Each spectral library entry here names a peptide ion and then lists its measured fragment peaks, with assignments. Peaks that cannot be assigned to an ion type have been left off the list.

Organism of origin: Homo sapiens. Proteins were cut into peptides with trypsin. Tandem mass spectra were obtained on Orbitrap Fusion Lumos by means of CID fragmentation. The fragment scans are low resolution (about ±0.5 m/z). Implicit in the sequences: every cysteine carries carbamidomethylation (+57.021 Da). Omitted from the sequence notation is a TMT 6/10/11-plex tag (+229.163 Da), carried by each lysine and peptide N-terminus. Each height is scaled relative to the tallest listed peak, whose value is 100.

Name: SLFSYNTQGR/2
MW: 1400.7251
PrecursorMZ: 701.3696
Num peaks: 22
289.19 10 a_1
317.26 33 b_1
402.33 13 a_2
430.28 34 b_2
461.22 8 y_4
575.26 12 y_5
577.42 52 b_3
646.40 9 b_4-H2O
664.63 43 b_4
692.59 100 p-H2O 2+
738.40 17 y_6
799.43 7 a_5
825.55 48 y_7
827.63 37 b_5
941.75 44 b_6
972.53 70 y_8
973.52 29 y_8 13C
1042.73 19 b_7
1085.73 43 y_9
1170.61 12 b_8
1227.59 13 b_9
1228.56 6 b_9 13C
P(correct): 0.99

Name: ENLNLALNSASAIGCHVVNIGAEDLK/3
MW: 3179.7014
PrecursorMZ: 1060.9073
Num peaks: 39
489.37 22 y_2
490.32 6 y_2 13C
604.38 6 y_3
700.41 10 b_4
712.66 6 y_11 2+
733.37 7 y_4
804.43 7 y_5
813.53 13 b_5
821.41 9 y_13 2+
861.52 54 y_6
862.59 19 y_6 13C
884.57 16 b_6
885.58 10 b_6 13C
948.40 45 b_16 2+
974.63 12 y_7
975.63 8 y_7 13C
997.95 100 b_17 2+
1047.46 19 b_18 2+
1088.62 22 y_8
1089.67 16 y_8 13C
1111.67 7 b_8
1160.55 14 b_20 2+
1187.70 31 y_9
1188.68 26 y_9 13C
1198.70 7 b_9
1286.76 14 y_10
1287.82 12 y_10 13C
1298.43 6 y_23 2+
1347.14 29 b_24 2+
1423.86 7 y_11
1424.98 6 y_11 13C
1427.86 7 b_12
1428.85 5 b_12 13C
1540.91 14 b_13
1541.88 13 b_13 13C
1640.88 8 y_13
1641.97 9 y_13 13C
1757.91 5 b_15
1758.93 5 b_15 13C
P(correct): 0.99